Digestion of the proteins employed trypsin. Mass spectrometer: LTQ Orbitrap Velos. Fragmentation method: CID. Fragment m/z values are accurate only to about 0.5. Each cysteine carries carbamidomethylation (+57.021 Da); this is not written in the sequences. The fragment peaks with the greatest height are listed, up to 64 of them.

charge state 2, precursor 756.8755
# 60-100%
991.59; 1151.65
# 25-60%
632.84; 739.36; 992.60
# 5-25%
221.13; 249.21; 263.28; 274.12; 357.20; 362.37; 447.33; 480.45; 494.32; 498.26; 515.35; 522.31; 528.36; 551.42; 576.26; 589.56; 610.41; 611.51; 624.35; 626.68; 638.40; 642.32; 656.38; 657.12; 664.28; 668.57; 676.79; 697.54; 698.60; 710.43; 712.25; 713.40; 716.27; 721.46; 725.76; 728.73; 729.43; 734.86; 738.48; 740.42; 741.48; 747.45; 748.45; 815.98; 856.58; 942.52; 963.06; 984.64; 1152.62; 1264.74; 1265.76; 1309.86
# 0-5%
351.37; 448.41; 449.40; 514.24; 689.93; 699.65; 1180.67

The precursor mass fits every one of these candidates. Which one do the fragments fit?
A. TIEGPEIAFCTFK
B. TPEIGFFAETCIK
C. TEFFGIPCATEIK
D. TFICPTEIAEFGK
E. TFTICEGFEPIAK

Option D. Matched b and y fragment ions: 2 for A, 3 for B, 3 for C, 14 for D and 3 for E.

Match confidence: 0.99
Annotation: y(3) (351.37), y(4) (480.45), y(5) (551.42), y(9) (991.59), y(10) (1151.65), y(10)++ (576.26), y(11) (1264.74), y(11)++ (632.84), b(2) (249.21), b(3) (362.37), b(4) (522.31), a(2) (221.13), a(4) (494.32), y(9) isotope (992.60), y(10) isotope (1152.62), y(11) isotope (1265.76)